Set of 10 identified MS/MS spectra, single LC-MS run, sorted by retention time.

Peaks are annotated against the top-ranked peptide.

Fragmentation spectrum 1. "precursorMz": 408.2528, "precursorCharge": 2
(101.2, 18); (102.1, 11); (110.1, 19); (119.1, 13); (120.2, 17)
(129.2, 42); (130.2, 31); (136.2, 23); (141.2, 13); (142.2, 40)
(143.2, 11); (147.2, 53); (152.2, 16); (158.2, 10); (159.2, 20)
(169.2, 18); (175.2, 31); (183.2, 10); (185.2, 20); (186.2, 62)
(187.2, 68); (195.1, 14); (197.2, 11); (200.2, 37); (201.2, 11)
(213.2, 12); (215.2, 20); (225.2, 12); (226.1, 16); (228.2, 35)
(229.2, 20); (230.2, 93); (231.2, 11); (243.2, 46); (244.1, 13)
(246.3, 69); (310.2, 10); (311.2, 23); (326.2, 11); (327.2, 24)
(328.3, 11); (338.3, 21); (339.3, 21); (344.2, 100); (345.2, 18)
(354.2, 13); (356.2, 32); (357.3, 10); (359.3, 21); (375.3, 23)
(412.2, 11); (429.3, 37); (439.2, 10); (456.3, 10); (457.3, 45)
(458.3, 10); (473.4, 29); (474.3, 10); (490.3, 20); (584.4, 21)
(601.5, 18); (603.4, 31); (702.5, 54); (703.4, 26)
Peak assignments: 246.3 [y(2)], 187.2 [a(2)], 702.5 [y(6)], 147.2 [y(1)], 457.3 [b(4)], 129.2 [y(1)-H2O], 228.2 [y(2)-H2O], 473.4 [y(4)], 703.4 [y(6)+i], 359.3 [y(3)], 584.4 [y(5)-NH3], 215.2 [b(2)], 601.5 [y(5)], 197.2 [b(2)-H2O], 326.2 [b(3)-NH3], 456.3 [y(4)-NH3], 474.3 [y(4)+i], 458.3 [b(4)+i]
Best hit: ITQNIVK
Confidence: firm
Other possibilities: n/a
Modified residues: none; Intensity explained: 34%; Source protein: Aldose reductase (551968, A0A7M7RB96); Position in protein: 67-73; Observed mass: 814.491 Da; Order not shown by the fragments: none

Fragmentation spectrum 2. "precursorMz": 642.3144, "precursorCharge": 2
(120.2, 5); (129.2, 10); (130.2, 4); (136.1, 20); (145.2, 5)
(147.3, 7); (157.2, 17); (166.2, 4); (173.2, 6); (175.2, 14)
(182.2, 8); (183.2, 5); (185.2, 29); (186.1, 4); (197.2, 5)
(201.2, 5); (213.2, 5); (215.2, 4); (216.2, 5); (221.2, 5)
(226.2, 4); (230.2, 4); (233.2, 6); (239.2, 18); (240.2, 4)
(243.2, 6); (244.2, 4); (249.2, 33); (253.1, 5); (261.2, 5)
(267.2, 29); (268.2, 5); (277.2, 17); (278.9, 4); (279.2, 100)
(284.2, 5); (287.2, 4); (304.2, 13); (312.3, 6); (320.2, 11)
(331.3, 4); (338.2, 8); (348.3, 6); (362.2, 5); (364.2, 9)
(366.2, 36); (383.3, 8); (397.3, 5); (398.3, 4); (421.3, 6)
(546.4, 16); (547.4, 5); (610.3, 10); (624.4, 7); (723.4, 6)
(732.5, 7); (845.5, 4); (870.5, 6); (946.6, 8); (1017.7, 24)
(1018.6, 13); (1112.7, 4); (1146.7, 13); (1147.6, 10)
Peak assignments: 366.2 [y(6)²⁺], 249.2 [b(2)-H2O], 267.2 [b(2)], 1017.7 [y(9)], 239.2 [a(2)], 157.2 [y(1)-H2O], 546.4 [y(4)], 175.2 [y(1)], 304.2 [y(2)], 1018.6 [y(9)+i], 1146.7 [y(10)], 320.2 [b(3)-H2O], 1147.6 [y(10)+i], 338.2 [b(3)], 946.6 [y(8)], 732.5 [y(6)], 421.3 [b(4)-H2O], 547.4 [y(4)+i], 287.2 [y(2)-NH3], 331.3 [y(5)²⁺], 845.5 [y(7)]
Best hit: HEATIADLEER
Confidence: firm
Other possibilities: n/a
Modified residues: none; Intensity explained: 43%; Source protein: Myosin heavy chain, non-muscle isoform X1 (412092, A0A7M7GY82); Position in protein: 1045-1055; Observed mass: 1282.614 Da; Order not shown by the fragments: L8-E9

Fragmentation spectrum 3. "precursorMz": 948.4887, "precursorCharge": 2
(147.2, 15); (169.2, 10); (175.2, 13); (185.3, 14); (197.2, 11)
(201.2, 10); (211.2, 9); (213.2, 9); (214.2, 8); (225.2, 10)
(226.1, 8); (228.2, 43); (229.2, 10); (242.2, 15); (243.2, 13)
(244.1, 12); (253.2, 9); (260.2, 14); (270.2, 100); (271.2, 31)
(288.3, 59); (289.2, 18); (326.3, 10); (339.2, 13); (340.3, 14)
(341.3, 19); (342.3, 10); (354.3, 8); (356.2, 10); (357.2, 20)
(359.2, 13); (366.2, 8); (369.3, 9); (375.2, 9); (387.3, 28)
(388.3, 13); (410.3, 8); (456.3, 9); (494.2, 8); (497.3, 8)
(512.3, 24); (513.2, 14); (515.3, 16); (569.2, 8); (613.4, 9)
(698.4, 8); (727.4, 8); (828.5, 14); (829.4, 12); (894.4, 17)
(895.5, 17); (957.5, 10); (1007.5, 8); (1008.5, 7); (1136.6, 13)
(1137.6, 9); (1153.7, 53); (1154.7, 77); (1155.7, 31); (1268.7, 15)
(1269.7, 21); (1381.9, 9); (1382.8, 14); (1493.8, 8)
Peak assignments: 270.2 [b(3)-H2O], 288.3 [b(3)], 1153.7 [y(10)], 387.3 [b(4)], 512.3 [y(4)], 357.2 [y(3)-H2O], 515.3 [b(5)], 1268.7 [y(11)], 242.2 [y(2)-H2O], 147.2 [y(1) or a(2)], 828.5 [y(7)], 260.2 [y(2) or a(3)], 175.2 [b(2)], 359.2 [a(4)], 957.5 [y(8)], 375.2 [y(3)], 613.4 [y(5)], 369.3 [b(4)-H2O], 1381.9 [y(12)], 727.4 [y(6)], 497.3 [b(5)-H2O], 1493.8 [a(14)], 494.2 [y(4)-H2O]
Best hit: SSIVQLDPVETNTHDLK
Confidence: firm
Other possibilities: n/a
Modified residues: none; Intensity explained: 44%; Source protein: alpha-glucosidase (552381, A0A7M7RD50); Position in protein: 161-177; Observed mass: 1894.963 Da; Order not shown by the fragments: P8-V9, D15-K17

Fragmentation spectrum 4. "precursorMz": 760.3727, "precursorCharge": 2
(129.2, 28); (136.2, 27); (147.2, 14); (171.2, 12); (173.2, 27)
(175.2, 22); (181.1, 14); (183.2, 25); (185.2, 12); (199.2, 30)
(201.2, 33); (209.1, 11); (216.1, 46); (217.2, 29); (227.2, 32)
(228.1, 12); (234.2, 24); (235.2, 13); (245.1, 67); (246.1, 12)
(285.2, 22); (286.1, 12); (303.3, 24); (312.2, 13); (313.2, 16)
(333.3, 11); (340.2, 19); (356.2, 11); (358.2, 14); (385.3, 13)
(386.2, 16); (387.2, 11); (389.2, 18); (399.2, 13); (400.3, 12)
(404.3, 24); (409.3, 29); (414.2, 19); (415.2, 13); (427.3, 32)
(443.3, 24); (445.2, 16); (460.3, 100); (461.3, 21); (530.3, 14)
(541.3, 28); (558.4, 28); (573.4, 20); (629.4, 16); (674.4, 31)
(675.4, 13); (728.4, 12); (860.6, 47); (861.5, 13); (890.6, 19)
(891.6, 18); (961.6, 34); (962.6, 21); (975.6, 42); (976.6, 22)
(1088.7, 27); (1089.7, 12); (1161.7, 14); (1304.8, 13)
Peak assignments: 460.3 [y(4)], 245.1 [y(2)-NH3], 860.6 [y(7)], 216.1 [b(2)], 975.6 [y(8)], 674.4 [y(6)], 199.2 [b(2)-NH3], 1088.7 [y(9)], 404.3 [a(4)], 303.3 [b(3)], 443.3 [y(4)-NH3], 285.2 [b(3)-H2O], 976.6 [y(8)+i], 175.2 [y(1)], 461.3 [y(4)+i], 573.4 [y(5)], 414.2 [b(4)-H2O], 861.5 [y(7)+i], 1304.8 [y(11)], 675.4 [y(6)+i], 1089.7 [y(9)+i]
Best hit: TNSEIDWTIPTSR
Confidence: firm
Other possibilities: n/a
Modified residues: none; Intensity explained: 44%; Source protein: RNA helicase (408276, A0A7M7R4T9); Position in protein: 173-185; Observed mass: 1518.731 Da; Order not shown by the fragments: T1-N2, P10-S12

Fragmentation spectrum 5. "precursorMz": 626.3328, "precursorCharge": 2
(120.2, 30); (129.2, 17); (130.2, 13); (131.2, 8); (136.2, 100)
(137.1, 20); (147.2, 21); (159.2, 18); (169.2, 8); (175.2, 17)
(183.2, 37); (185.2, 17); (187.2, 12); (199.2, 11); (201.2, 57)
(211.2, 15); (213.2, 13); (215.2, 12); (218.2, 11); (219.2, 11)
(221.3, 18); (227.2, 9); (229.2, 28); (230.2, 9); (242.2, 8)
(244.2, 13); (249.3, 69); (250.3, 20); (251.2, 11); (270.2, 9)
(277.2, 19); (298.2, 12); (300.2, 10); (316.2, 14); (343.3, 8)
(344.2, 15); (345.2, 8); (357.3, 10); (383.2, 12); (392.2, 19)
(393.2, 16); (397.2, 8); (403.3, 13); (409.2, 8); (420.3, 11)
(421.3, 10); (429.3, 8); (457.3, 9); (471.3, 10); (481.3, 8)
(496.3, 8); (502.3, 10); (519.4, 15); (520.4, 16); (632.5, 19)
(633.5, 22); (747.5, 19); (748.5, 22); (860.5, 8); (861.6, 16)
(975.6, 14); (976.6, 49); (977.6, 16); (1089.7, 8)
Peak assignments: 249.3 [a(2)], 976.6 [b(9)], 392.2 [b(3)], 632.5 [y(6)], 277.2 [b(2)], 747.5 [y(7)], 175.2 [y(1)], 977.6 [b(9)+i], 519.4 [y(5)], 975.6 [y(9)], 316.2 [y(3)-NH3], 420.3 [y(4)], 502.3 [y(5)-NH3], 860.5 [y(8)]
Best hit: YLDLDIVSGTR
Confidence: firm
Other possibilities: n/a
Modified residues: none; Intensity explained: 27%; Source protein: Dolichol-phosphate mannosyltransferase subunit 1 (409115, A0A7M7R336); Position in protein: 130-140; Observed mass: 1250.651 Da; Order not shown by the fragments: Y1-L2, S8-G9

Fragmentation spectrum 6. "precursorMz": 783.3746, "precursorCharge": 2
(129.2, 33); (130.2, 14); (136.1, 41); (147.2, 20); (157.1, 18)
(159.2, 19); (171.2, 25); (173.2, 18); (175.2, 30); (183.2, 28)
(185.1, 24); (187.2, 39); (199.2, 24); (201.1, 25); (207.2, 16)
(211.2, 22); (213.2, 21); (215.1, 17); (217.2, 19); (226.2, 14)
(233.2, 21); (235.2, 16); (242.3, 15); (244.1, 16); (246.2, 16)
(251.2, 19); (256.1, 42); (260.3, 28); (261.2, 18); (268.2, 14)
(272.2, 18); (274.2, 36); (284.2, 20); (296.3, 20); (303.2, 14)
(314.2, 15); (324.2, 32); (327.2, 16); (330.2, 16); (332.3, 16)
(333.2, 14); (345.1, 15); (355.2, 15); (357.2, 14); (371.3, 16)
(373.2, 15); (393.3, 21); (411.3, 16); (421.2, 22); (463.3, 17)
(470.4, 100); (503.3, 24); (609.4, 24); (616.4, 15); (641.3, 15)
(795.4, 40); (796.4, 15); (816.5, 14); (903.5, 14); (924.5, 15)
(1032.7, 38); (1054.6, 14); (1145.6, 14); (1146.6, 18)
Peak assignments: 256.1 [b(3)-H2O], 1032.7 [y(9)], 274.2 [b(3)], 175.2 [y(1)], 199.2 [b(2)-H2O], 503.3 [y(4)], 421.2 [b(4)], 393.3 [a(4)], 217.2 [b(2)], 157.1 [y(1)-H2O], 246.2 [a(3)], 616.4 [y(5)], 303.2 [y(2)], 1145.6 [y(10)], 816.5 [y(7)]
Best hit: (ac)-SSGFISEAEIAEQR
Confidence: firm
Other possibilities: n/a
Modified residues: acetylation on the N-terminus; Intensity explained: 25%; Source protein: Protein FAM192A (LOC726096, A0A7M7MV34); Position in protein: 2-15; Observed mass: 1564.735 Da; Order not shown by the fragments: S1-S2, S6-E7, A8-E9, A11-E12

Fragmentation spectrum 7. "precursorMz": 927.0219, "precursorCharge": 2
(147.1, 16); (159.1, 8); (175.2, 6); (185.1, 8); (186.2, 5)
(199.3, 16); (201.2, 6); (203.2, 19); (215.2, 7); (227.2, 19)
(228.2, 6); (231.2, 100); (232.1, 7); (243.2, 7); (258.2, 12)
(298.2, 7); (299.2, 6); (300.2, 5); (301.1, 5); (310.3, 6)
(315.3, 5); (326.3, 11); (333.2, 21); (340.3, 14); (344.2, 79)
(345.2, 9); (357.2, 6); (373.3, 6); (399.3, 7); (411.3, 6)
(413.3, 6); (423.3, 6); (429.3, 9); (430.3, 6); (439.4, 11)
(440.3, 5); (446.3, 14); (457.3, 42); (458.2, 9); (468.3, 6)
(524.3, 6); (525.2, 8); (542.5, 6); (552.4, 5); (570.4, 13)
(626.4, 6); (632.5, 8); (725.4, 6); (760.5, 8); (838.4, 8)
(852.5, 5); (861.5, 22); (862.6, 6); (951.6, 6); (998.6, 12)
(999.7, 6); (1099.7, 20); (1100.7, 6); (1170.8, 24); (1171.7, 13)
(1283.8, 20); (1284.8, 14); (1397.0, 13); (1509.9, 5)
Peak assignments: 231.2 [b(2)], 344.2 [b(3)], 457.3 [b(4)], 1170.8 [y(11)], 861.5 [y(8)], 333.2 [y(3)], 1283.8 [y(12)], 1099.7 [y(10)], 203.2 [a(2)], 147.1 [y(1)], 446.3 [y(4)], 1284.8 [y(12)+i], 1397.0 [y(13)], 1171.7 [y(11)+i], 570.4 [b(5)], 998.6 [y(9)], 258.2 [y(2)-H2O], 439.4 [b(4)-H2O], 326.3 [b(3)-H2O], 458.2 [b(4)+i], 429.3 [a(4) or y(4)-NH3], 760.5 [y(7)], 632.5 [y(6)], 542.5 [a(5)], 1100.7 [y(10)+i], 999.7 [y(9)+i], 862.6 [y(8)+i], 552.4 [b(5)-H2O], 1509.9 [y(14)], 315.3 [y(3)-H2O]
Best hit: TEIILLATHTQSVLGEK
Confidence: firm
Other possibilities: n/a
Modified residues: none; Intensity explained: 69%; Source protein: 40S ribosomal protein S3 (551330, A0A7M7TFN6); Position in protein: 47-63; Observed mass: 1852.029 Da; Order not shown by the fragments: T1-E2, S12-V13, G15-E16

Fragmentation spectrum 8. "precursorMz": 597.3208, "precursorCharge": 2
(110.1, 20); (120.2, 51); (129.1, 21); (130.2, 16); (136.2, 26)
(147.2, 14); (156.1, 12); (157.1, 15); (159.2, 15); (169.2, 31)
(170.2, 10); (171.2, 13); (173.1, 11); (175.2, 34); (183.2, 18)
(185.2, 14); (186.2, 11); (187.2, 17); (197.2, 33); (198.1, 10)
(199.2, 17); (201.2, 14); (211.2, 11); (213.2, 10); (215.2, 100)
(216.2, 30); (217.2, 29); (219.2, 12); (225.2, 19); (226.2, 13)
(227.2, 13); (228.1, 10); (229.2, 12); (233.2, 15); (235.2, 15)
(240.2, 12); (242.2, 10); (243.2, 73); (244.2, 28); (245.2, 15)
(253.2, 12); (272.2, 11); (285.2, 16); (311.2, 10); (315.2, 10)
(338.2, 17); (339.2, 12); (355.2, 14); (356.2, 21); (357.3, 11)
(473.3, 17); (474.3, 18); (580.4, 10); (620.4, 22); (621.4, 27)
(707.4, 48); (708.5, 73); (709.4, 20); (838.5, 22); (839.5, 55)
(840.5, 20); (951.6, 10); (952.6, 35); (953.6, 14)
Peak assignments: 215.2 [a(2)], 243.2 [b(2)], 120.2 [imm(F)], 707.4 [y(6)], 175.2 [y(1)], 838.5 [y(7)], 620.4 [y(5)], 356.2 [b(3)], 225.2 [b(2)-H2O], 338.2 [b(3)-H2O], 473.3 [y(4)], 157.1 [y(1)-H2O], 951.6 [y(8)]
Best hit: ELLMSFGQLR
Confidence: firm
Other possibilities: n/a
Modified residues: none; Intensity explained: 33%; Source protein: Splicing factor U2AF subunit (LOC550656, A0A7M7TFQ2); Position in protein: 243-252; Observed mass: 1192.627 Da; Order not shown by the fragments: E1-L2, G7-L9

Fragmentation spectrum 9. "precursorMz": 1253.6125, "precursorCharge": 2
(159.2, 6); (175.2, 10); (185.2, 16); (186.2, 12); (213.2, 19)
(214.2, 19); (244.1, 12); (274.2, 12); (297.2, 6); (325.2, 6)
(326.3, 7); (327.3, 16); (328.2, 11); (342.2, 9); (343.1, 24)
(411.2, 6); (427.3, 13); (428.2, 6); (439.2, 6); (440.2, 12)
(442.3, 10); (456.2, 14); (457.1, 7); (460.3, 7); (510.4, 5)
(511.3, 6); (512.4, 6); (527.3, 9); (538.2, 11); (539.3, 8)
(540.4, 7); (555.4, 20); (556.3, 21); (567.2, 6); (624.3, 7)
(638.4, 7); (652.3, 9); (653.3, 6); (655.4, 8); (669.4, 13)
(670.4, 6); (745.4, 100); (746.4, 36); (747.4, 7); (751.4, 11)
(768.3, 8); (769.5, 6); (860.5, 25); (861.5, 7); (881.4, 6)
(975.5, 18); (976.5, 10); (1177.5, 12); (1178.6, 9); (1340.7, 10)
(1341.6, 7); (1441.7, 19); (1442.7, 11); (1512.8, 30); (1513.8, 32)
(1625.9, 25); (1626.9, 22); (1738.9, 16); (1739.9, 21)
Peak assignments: 745.4 [y(7)], 746.4 [y(7)+i], 1513.8 [b(14)-H2O], 1512.8 [y(14)], 860.5 [y(8)], 1625.9 [y(15)], 1626.9 [y(15)+i], 1739.9 [y(16)+i], 555.4 [b(5)], 213.2 [b(2)], 1441.7 [y(13)], 975.5 [y(9)], 1738.9 [y(16)], 185.2 [a(2)], 456.2 [b(4)], 669.4 [b(6)], 1177.5 [y(11)], 274.2 [y(2)], 1442.7 [y(13)+i], 751.4 [b(7)-NH3], 976.5 [y(9)+i], 175.2 [y(1)], 1340.7 [y(12)], 442.3 [y(4)-H2O], 652.3 [b(6)-NH3], 342.2 [b(3)], 1178.6 [y(11)+i], 768.3 [b(7)], 460.3 [y(4)], 861.5 [y(8)+i], 1341.6 [y(12)+i], 325.2 [b(3)-NH3], 881.4 [b(8)], 439.2 [b(4)-NH3]
Best hit: IVENVNVIIATYSDDDGPMGEVR
Confidence: firm
Other possibilities: n/a
Modified residues: none; Intensity explained: 68%; Source protein: Translation elongation factor 2 isoform X1 (409167, A0A7M7IFF9); Position in protein: 185-207; Observed mass: 2505.210 Da; Order not shown by the fragments: I1-V2, S13-D14, G17-M19, G20-E21

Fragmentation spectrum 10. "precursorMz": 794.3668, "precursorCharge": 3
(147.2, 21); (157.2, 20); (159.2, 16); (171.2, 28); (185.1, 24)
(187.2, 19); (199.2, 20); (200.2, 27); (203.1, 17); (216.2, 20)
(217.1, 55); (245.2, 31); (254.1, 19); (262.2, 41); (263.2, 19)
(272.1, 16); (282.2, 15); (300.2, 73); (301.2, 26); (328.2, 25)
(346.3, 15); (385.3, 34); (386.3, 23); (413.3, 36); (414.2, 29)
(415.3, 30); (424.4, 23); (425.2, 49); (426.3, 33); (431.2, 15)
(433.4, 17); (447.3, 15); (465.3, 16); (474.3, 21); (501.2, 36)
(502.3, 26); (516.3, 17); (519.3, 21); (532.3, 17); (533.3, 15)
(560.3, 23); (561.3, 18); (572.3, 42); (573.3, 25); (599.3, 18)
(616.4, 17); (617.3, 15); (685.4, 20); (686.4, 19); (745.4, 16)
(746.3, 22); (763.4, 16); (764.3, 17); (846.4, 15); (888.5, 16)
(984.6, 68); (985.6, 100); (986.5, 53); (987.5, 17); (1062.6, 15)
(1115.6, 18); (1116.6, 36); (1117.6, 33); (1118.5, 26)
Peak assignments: 984.6 [y(8)], 425.2 [y(3)], 572.3 [y(4)], 262.2 [y(2)], 501.2 [b(5)-H2O], 415.3 [b(4)-NH3], 746.3 [b(7)-NH3], 147.2 [y(1)], 519.3 [b(5)], 199.2 [b(2)-NH3], 216.2 [b(2)], 685.4 [y(5)], 599.3 [b(6)-NH3], 1115.6 [y(9)], 616.4 [b(6)], 745.4 [b(7)-H2O], 763.4 [b(7)], 846.4 [b(8)-H2O]
Best hit: QSSESPFTTSTIMPSDIFYDK
Confidence: firm
Other possibilities: n/a
Modified residues: none; Intensity explained: 29%; Source protein: Hexamerin 70c (Hex70c, A0A8U1C2Y4); Position in protein: 562-582; Observed mass: 2380.079 Da; Order not shown by the fragments: Q1-S2, S3-S5, T8-I12, P14-D16

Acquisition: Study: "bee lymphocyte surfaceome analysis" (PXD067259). This one is from Apis mellifera. The study maps the cell surface proteome (surfaceome) of honey bee hemocytes to catalogue proteins that mediate immune cell interactions. Hemocytes were shaved with trypsin to release surface peptides, which were analysed by shotgun proteomics alongside transcriptomics. Sample conditions: material: hemocytes; extract: cell-surface tryptic shaving peptides. Enzymatic digestion was performed using trypsin. Instrument: Orbitrap Exploris 240; fragmentation: HCD. Fragment masses are of low resolution, good to about 0.5 m/z.